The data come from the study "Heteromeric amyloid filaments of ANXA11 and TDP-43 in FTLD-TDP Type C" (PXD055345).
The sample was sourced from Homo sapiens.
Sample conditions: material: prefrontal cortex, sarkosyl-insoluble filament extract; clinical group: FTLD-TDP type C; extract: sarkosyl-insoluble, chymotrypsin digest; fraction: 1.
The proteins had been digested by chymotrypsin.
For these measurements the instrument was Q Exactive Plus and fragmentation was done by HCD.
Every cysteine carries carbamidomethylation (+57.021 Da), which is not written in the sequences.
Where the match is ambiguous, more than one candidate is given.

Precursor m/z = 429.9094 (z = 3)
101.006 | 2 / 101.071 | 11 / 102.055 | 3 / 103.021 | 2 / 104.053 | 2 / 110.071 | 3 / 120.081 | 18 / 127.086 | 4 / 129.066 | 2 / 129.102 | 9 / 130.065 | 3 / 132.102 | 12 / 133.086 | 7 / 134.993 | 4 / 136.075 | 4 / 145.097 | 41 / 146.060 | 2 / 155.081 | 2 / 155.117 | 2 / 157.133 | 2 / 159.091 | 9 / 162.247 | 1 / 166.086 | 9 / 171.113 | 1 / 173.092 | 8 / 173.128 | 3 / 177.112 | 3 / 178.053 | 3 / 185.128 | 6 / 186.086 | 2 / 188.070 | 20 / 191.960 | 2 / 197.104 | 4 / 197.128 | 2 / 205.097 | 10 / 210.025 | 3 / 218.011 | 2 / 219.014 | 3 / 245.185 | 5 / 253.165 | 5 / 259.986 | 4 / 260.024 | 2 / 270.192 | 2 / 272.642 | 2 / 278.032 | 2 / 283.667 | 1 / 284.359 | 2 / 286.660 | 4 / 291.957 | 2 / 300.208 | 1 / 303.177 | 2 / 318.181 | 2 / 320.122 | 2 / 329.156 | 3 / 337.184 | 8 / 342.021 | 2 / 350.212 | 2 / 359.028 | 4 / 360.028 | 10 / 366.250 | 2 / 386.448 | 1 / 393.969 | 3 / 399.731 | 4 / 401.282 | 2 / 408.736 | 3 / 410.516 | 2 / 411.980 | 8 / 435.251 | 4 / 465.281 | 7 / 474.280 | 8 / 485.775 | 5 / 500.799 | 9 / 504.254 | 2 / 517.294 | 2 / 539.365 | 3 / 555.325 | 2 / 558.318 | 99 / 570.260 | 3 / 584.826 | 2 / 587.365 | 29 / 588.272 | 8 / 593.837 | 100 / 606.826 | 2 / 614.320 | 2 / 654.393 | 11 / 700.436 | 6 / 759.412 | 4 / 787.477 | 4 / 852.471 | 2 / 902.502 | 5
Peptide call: TAGRDSIIRIW
Conf.: confident
Also possible: none found
Molecular formula: C57H94N18O16 | Monoisotopic mass: 1286.7095 Da | Mass error: -2.4 ppm | Bond coverage: 9 of 10 | Protein's organism: Homo sapiens | Neutral mass: 1286.706 Da
Interpreted peaks:
m/z 101.071: internal AG-CO
m/z 129.066: internal AG
m/z 145.097: a2
m/z 155.081: b2-H2O
m/z 159.091: immonium W
m/z 173.092: b2
m/z 205.097: y1
m/z 270.192: internal IR
m/z 318.181: y2
m/z 329.156: internal GRD
m/z 474.280: y3
m/z 485.775: b9++
m/z 558.318: y9++
m/z 570.260: b6-H2O
m/z 584.826: y10-H2O++
m/z 587.365: y4
m/z 588.272: b6
m/z 593.837: y10++
m/z 787.477: y6
m/z 902.502: y7